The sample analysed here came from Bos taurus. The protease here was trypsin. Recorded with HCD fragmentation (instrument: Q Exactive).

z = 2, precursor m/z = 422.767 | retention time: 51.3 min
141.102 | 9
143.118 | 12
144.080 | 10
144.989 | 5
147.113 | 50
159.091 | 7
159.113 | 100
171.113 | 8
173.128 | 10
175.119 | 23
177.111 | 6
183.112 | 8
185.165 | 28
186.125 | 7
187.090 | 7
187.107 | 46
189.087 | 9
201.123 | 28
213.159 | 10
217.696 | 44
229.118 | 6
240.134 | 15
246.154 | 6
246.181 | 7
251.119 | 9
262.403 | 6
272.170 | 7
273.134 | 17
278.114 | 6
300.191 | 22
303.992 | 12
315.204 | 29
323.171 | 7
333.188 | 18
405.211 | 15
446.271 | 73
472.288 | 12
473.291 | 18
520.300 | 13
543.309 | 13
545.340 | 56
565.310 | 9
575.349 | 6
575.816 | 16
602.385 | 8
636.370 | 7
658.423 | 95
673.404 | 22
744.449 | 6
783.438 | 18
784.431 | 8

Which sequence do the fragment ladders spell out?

For the precursor at m/z 422.767 in charge state 2+, the neutral mass is 843.519 Da.

y ladder (C-terminus first), start = water + proton (19.018):
y1 175.119: +156.101 = R
y2 246.154: +71.035 = A
y3 333.188: +87.034 = S
y4 446.271: +113.083 = L/I
y5 545.340: +99.069 = V
y6 658.423: +113.083 = L/I
What is left from the last y ion to MH+: 186.10 = maybe S + V; order not shown

Starting from a proton (1.007), the b series reads from the N-terminus:
b2 187.107: +186.100 = maybe S + V; order not shown
b3 300.191: +113.084 = L/I

Partial sequence: [186.100 Da]LVLSAR. Mass does not tell L from I, so L stands for either.

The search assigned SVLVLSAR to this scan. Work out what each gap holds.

186.100: SV, 186.100 by calculation
The peptide's calculated mass is 843.518 Da.

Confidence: 99%
Assigned peaks:
175.119 y1
246.154 y2
333.188 y3
446.271 y4
545.340 y5
658.423 y6
187.107 b2
300.191 b3
159.113 a2
173.128 internal-LS-CO
183.112 internal-LS-H2O
185.165 internal-VL-CO
201.123 internal-LS
213.159 internal-VL